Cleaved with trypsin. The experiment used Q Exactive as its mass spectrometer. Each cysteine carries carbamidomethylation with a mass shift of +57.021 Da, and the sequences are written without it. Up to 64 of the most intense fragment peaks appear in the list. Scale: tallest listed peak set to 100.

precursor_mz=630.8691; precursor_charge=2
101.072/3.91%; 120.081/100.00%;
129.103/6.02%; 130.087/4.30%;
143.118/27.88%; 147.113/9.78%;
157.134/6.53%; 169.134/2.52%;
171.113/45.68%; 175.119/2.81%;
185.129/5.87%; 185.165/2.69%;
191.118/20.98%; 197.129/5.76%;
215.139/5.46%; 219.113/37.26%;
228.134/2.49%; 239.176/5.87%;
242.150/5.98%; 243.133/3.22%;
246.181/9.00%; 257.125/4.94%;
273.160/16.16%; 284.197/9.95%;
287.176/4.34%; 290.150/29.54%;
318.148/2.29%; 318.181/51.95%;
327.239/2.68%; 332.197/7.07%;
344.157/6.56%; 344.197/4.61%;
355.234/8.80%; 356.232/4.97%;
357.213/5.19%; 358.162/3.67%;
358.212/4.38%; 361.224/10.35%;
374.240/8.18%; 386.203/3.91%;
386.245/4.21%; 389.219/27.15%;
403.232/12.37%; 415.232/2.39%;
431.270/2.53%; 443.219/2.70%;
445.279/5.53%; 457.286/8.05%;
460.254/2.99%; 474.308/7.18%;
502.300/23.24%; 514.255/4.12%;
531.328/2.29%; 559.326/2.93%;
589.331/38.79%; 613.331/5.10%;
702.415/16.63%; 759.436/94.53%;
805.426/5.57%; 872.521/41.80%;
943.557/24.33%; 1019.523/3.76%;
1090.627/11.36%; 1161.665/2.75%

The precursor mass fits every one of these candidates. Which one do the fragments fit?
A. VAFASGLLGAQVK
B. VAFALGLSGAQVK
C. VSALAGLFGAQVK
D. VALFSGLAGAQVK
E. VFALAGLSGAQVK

Select B (VAFALGLSGAQVK).

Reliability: 0.99
Peaks accounted for: immonium F 120.081, b8 759.436, b3 318.181, b2 171.113, y9 872.521, y6 589.331, internal-AF 219.113, internal-AFA 290.150, a2 143.118, b4 389.219, y10 943.557, b5 502.300, internal-AF-CO 191.118, y7 702.415, internal-AFAL 403.232, y11 1090.627, a4 361.224, internal-LGL 284.197, y1 147.113, y2 246.181, internal-ALGL 355.234, y3 374.240, a5 474.308, internal-FAL 332.197, internal-SGAQ 344.157, internal-AL-CO 157.134, y1-H2O 129.103, internal-ALG 242.150, internal-AL 185.129, y4 445.279, y3-NH3 357.213, y3-H2O 356.232, internal-GAQ 257.125, y1-NH3 130.087, immonium Q 101.072, b6 559.326, y12 1161.665, internal-QV 228.134, a6 531.328